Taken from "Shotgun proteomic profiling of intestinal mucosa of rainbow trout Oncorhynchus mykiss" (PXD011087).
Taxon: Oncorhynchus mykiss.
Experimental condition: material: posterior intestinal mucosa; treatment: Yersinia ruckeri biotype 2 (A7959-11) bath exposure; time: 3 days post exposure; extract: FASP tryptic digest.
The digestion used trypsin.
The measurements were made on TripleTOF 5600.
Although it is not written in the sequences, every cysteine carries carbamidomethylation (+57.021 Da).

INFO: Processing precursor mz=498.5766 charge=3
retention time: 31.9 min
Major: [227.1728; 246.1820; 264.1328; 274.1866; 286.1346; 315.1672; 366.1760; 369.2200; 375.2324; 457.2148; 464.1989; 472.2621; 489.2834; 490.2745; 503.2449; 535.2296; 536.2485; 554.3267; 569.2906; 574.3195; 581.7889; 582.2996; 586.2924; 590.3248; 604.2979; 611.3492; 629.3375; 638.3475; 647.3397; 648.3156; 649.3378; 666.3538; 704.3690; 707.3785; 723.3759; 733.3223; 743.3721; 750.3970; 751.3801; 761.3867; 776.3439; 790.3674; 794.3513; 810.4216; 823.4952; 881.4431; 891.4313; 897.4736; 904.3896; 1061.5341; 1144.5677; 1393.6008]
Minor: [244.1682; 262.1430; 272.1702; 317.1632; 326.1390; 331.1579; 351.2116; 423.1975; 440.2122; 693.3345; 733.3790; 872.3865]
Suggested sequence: KGMWTEGGGTNTVR, 99%
Elemental formula: C62H100N20O21S | Calculated mass: 1492.7093 Da | Matched intensity: 28% | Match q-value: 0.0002 | Order not shown by the fragments: K1-M3, V13-R14
Ions assigned: 761.3867 -> y8 | 489.2834 -> y4 | 733.3223 -> b6 | 647.3397 -> y6 | 704.3690 -> y7 | 604.2979 -> b5 | 503.2449 -> b4 | 375.2324 -> y3 | 743.3721 -> y8-18 | 274.1866 -> y2 | 790.3674 -> b7 | 590.3248 -> y5 | 629.3375 -> y6-18 | 315.1672 -> y6-18^2 | 904.3896 -> b9 | 317.1632 -> b3